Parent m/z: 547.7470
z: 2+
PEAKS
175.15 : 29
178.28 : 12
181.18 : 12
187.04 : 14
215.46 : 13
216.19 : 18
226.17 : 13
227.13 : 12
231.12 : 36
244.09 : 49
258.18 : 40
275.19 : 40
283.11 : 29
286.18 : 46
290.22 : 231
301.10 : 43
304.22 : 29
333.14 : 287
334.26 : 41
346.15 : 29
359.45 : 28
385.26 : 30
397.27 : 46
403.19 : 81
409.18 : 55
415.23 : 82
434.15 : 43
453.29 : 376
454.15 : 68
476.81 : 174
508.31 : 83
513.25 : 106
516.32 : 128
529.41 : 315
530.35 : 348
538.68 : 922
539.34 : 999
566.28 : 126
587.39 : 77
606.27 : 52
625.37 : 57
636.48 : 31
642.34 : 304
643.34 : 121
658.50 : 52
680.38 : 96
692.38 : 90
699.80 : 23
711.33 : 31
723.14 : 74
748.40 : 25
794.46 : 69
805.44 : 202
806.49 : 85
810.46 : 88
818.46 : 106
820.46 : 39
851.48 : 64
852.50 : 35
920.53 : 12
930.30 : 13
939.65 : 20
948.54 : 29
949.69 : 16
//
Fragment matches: 175.15 y1; 290.22 y2; 453.29 y3; 566.28 y4; 680.38 y5; 794.46 y6; 851.48 y7; 476.81 y8^2; 244.09 b2; 301.10 b3; 415.23 b4; 529.41 b5; 642.34 b6; 805.44 b7; 920.53 b8; 226.17 b2-H2O; 283.11 b3-H2O; 397.27 b4-H2O; 625.37 b6-NH3; 216.19 a2; 538.68 prec-H2O^2; 454.15 y3 M+1; 643.34 b6 M+1; 806.49 b7 M+1; 852.50 y7 M+1
First choice: (+27.99)-NTGNNLYDR
Reliability: highly likely, 90%
Modified residues: formylation on the N-terminus
Molecular formula: C44H67N15O18
Error: +0.5 ppm
Matched intensity: 52%
Species: Saccharomyces cerevisiae

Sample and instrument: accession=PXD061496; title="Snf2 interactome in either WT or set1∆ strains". The analysed material came from Saccharomyces cerevisiae. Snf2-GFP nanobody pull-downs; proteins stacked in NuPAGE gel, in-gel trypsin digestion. The sample: material: Snf2-GFP affinity purification; extract: GFP nanobody pull-down, in-gel trypsin digest. Digestion: trypsin. Acquisition instrument: Orbitrap Fusion. The fragment scans are low resolution (about ±0.5 m/z).